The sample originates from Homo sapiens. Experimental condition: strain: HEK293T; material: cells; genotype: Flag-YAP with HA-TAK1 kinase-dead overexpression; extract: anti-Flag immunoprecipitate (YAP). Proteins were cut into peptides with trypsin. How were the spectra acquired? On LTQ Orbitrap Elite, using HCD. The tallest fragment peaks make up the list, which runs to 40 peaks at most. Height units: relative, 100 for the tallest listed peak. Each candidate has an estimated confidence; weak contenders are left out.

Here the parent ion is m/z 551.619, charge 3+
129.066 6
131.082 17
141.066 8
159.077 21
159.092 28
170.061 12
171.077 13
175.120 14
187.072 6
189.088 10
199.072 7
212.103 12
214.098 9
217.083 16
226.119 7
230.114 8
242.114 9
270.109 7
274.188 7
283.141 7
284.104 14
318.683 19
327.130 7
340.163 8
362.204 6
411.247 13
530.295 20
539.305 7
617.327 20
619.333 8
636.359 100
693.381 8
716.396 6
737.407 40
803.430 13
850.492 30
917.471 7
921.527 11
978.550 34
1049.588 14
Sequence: ASTDAGTAGALTPQHVR [high, 99%]
Elemental formula: C68H113N23O25
Monoisotopic mass: 1651.8278 Da
Backbone bonds with an ion: 11 of 16
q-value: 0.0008
Observed mass: 1651.835 Da
Stretches of unproven order: A1-S2, T3-T7
Matched peaks: 175.120 = y1, 274.188 = y2, 411.247 = y3, 539.305 = y4, 636.359 = y5, 318.683 = y5^2+, 737.407 = y6, 850.492 = y7, 921.527 = y8, 978.550 = y9, 1049.588 = y10, 159.077 = b2, 619.333 = y5-NH3, 141.066 = b2-H2O, 242.114 = b3-H2O, 131.082 = a2, 129.066 = internal-AG, 171.077 = internal-ST-H2O, 187.072 = internal-DA, 189.088 = internal-ST, 199.072 = internal-TD-H2O, 212.103 = internal-AGT-H2O, 217.083 = internal-TD, 226.119 = internal-PQ, 230.114 = internal-AGT